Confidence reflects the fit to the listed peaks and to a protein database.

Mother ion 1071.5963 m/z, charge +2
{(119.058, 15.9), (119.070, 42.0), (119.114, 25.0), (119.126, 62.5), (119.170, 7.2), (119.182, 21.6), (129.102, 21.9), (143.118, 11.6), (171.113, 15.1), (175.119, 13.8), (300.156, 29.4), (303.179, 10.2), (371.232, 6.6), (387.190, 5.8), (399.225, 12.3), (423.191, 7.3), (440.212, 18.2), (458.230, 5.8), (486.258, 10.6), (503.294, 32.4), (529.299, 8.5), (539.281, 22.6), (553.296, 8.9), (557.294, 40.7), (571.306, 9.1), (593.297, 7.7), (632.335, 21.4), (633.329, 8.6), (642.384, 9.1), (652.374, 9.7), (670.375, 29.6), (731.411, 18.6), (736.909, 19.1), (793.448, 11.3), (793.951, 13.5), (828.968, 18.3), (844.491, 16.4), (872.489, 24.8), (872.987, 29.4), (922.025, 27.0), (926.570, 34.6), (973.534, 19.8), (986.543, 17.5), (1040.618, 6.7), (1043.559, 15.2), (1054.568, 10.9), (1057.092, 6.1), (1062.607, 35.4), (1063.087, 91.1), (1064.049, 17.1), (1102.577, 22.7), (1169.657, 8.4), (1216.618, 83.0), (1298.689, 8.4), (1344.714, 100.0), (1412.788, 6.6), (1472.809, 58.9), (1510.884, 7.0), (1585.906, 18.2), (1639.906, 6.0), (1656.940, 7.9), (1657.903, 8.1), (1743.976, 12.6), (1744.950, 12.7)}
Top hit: GIEVSALKKNEEIVESLGAR
How sure: 0.99
Next best: none
Molecular formula: C92H160N26O32
Calculated monoisotopic mass: 2141.1692 Da
Intensity explained: 72%
Bonds covered: 16 of 19
Taxon: Cellulophaga lytica
Observed mass: 2141.178 Da
Order not fixed by the main ion series: G1-I2, S16-L17, G18-A19
Assigned peaks:
  175.119 y1
  303.179 y3
  503.294 y5
  632.335 y6
  731.411 y7
  844.491 y8
  973.534 y9
  1102.577 y10
  1216.618 y11
  1344.714 y12
  1472.809 y13
  736.909 y13^2
  1585.906 y14
  793.448 y14^2
  1656.940 y15
  828.968 y15^2
  1743.976 y16
  872.489 y16^2
  922.025 y17^2
  986.543 y18^2
  171.113 b2
  300.156 b3
  399.225 b4
  486.258 b5
  557.294 b6
  670.375 b7
  926.570 b9
  1040.618 b10
  1169.657 b11
  1298.689 b12
  1639.906 b15
  539.281 b6-18
  652.374 b7-18
  143.118 a2
  371.232 a4
  529.299 a6
  642.384 a7
  1063.087 parent-17^2
  387.190 int. EVSA
  793.951 y14^2 13C
  872.987 y16^2 13C

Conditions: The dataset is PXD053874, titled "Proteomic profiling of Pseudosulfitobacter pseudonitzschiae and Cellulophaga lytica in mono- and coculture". The study's record names Cellulophaga lytica and Pseudosulfitobacter pseudonitzschiae. The sample: material: cells from agar colonies; medium: RMAR agar (1.2% agar). Proteolysis was carried out with trypsin. Recorded with HCD fragmentation (instrument: Orbitrap Exploris 480).